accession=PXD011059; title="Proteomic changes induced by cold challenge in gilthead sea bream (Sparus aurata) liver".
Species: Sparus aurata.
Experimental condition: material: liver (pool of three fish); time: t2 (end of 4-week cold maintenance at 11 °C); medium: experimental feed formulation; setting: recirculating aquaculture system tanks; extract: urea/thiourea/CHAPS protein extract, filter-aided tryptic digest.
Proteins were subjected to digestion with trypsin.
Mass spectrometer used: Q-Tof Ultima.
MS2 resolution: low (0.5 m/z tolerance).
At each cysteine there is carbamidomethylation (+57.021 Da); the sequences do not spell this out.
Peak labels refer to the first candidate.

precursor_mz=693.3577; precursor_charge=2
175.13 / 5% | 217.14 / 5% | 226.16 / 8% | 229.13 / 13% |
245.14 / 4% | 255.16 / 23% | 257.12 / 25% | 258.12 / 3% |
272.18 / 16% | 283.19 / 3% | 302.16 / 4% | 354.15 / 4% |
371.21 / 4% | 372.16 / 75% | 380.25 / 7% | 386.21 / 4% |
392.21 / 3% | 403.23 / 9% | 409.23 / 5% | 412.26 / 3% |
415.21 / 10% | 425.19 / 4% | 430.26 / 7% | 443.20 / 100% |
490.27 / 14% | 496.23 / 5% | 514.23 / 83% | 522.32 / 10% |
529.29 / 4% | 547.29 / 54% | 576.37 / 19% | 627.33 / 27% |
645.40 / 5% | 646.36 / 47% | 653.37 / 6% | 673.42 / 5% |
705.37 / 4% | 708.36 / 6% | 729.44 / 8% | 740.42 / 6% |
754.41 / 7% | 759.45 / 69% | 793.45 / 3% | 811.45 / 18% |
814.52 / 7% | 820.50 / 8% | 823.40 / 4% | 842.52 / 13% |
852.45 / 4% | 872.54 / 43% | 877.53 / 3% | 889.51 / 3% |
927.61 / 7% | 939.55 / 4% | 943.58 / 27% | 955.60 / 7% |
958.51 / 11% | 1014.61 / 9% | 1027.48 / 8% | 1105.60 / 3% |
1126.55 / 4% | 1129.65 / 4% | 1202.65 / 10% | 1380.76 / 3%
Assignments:
  175.13 y1 +R
  272.18 y2 +P
  403.23 y3 +M
  490.27 y4 +S
  547.29 y5 +G
  646.36 y6 +V
  759.45 y7 +L
  380.25 y7²⁺
  872.54 y8 +I
  943.58 y9 +A
  1014.61 y10 +A
  1129.65 y11 +D
  257.12 b2 +[Formyl]-DI
  372.16 b3 +D
  443.20 b4 +A
  514.23 b5 +A
  627.33 b6 +I
  740.42 b7 +L
  255.16 y2-NH3
  386.21 y3-NH3
  529.29 y5-H2O
  354.15 b3-H2O
  425.19 b4-H2O
  496.23 b5-H2O
  229.13 a2
  415.21 a4
  811.45 a8
  955.60 a10
What it could be:
1. [Formyl]-DIDAAILVGSMPR, high
Error: -0.9 ppm
Explained intensity: 77%
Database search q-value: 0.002
Residues the ladder does not order: D1-I2